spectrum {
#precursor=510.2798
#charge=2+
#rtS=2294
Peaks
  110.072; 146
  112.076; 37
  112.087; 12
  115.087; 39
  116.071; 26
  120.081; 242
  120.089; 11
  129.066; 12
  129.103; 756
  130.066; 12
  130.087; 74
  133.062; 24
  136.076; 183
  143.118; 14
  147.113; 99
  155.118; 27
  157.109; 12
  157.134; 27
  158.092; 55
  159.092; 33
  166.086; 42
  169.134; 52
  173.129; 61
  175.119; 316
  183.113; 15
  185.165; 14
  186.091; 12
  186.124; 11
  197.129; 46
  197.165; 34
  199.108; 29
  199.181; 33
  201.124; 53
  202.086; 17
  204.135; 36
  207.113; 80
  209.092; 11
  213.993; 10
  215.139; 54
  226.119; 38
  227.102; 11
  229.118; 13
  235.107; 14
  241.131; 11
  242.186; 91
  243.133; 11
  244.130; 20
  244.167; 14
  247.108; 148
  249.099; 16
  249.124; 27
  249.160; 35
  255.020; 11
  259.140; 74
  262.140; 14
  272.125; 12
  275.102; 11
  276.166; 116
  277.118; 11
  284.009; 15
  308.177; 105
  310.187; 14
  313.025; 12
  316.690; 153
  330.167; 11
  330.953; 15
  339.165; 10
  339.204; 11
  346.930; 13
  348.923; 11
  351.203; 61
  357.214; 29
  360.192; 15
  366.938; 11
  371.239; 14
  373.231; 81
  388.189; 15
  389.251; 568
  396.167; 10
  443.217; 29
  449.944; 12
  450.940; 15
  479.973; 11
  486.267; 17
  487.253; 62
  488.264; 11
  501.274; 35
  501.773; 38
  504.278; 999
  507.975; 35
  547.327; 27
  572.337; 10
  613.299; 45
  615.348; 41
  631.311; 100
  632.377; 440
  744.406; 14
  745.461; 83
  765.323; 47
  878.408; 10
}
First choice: (-17.03)-QYLKDLTR [99%]
Modified residues: cyclisation to pyroglutamate on the N-terminus | Monoisotopic mass: 1018.5447 Da | Mass error: +0.3 ppm | Explained intensity: 61% | Cleavages seen: 6 of 7 | Protein: Carbohydrate sulfotransferase 9 (CHST9, Q7L1S5) | Protein positions: 412-419 | Taxon: Homo sapiens | Observed mass: 1018.545 Da | Order not fixed by the main ion series: Q1-Y2
Explained peaks: 112.087 -> immonium R-NH3 | 136.076 -> immonium Y | 157.109 -> y1-H2O | 158.092 -> y1-NH3 | 175.119 -> y1 | 197.129 -> internal-LT-H2O | 201.124 -> internal-DL-CO | 215.139 -> internal-LT | 229.118 -> internal-DL | 242.186 -> internal-LK | 244.130 -> y4-NH3++ | 247.108 -> a2 | 259.140 -> y2-NH3 | 275.102 -> b2 | 276.166 -> y2 | 308.177 -> y5-NH3++ | 316.690 -> y5++ | 330.167 -> internal-DLT | 357.214 -> internal-LKD | 360.192 -> a3 | 371.239 -> y3-H2O | 373.231 -> y6++ | 388.189 -> b3 | 389.251 -> y3 | 486.267 -> y4-H2O | 487.253 -> y4-NH3 | 501.274 -> p-H2O++ | 501.773 -> p-NH3++ | 504.278 -> y4 | 613.299 -> b5-H2O | 615.348 -> y5-NH3 | 631.311 -> b5 | 632.377 -> y5 | 744.406 -> b6 | 745.461 -> y6

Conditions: The sample was obtained from Homo sapiens. Digestion of the proteins employed trypsin. Fragmented by HCD.